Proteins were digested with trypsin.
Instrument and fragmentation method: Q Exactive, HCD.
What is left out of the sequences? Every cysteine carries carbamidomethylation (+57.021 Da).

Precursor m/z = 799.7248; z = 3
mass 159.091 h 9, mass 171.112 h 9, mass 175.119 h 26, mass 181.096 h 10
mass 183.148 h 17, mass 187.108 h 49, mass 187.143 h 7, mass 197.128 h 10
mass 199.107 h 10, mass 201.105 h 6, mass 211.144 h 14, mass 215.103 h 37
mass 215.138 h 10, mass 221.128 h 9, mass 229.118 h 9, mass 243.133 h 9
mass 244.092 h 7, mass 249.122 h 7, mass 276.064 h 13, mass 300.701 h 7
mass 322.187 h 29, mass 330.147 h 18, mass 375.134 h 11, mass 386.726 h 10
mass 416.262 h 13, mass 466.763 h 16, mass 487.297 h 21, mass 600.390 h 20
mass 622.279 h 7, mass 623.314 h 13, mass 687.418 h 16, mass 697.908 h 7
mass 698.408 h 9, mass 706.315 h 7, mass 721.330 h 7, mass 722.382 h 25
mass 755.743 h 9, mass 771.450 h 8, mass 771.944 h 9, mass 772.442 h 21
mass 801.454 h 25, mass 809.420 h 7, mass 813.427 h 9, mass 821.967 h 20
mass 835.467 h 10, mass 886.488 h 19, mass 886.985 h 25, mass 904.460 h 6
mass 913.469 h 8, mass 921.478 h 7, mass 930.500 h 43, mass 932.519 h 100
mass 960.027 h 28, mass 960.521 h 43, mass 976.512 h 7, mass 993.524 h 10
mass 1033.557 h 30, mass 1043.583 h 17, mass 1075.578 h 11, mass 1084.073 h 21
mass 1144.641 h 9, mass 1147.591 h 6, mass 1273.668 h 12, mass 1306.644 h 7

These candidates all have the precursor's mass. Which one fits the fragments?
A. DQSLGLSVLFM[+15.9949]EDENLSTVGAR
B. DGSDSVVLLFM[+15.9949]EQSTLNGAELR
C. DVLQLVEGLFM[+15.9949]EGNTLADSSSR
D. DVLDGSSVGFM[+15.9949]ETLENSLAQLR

D, sequence DVLDGSSVGFM[+15.9949]ETLENSLAQLR.

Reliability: 99%
Peaks accounted for: 175.119 = y1, 416.262 = y3, 487.297 = y4, 600.390 = y5, 300.701 = y5 2+, 687.418 = y6, 801.454 = y7, 930.500 = y8, 1043.583 = y9, 1144.641 = y10, 1273.668 = y11, 215.103 = b2, 913.469 = y8-NH3, 187.108 = a2